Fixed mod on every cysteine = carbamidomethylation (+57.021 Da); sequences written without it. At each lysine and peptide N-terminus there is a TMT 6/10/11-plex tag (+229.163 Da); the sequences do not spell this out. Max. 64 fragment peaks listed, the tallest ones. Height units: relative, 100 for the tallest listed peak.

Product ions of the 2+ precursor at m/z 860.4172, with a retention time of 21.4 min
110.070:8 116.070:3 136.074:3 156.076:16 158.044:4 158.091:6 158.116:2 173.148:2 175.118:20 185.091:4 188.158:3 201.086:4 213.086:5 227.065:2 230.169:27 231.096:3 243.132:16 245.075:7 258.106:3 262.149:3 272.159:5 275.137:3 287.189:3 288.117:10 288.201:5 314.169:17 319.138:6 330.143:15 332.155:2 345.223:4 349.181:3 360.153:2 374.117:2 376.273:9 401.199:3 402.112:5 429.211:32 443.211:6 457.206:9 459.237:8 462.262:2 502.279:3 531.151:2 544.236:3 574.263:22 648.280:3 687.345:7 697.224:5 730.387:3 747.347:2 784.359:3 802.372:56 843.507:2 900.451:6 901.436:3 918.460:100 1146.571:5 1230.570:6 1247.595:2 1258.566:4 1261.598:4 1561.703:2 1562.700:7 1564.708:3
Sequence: GGDDLDPN[Ammonia-loss]YVLSSR 70%
Observed mass: 1718.820 Da
Peak assignments: 136.074: Y immonium | 158.091: y1-NH3 | 175.118: y1 | 185.091: DP-CO internal | 213.086: DP internal | 230.169: cleaved tag | 262.149: y2 | 287.189: b1 | 332.155: y3-NH3 | 349.181: y3 | 360.153: N[Ammonia-loss]YV internal | 457.206: PN[Ammonia-loss]YV internal | 459.237: b3 | 462.262: y4 | 574.263: b4 | 687.345: b5 | 784.359: b6-H2O | 802.372: b6 | 900.451: y8-H2O | 901.436: y8-NH3 | 918.460: y8 | 1146.571: y10 | 1230.570: a10 | 1258.566: b10 | 1261.598: y11

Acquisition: The proteins underwent trypsin digestion. Fragmentation mode: HCD.